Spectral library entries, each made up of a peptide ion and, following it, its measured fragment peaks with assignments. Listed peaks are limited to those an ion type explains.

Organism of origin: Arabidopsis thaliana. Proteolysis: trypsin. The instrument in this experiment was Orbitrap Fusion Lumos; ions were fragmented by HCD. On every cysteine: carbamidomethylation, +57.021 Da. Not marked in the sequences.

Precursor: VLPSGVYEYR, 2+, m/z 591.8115
129.101	14	internal-GV-CO
136.074	15	immonium Y
157.096	20	internal-GV
158.091	10	y1-NH3
175.117	48	y1
185.090	18	internal-PS
185.163	55	a2
213.158	15	b2
242.111	14	internal-PSG
310.209	6	b3
338.178	21	y2
467.222	9	y3
485.731	59	y8^2+
630.281	32	y4
729.346	10	y5
786.370	55	y6
873.401	99	y7
970.452	100	y8
Confidence: secure, 99%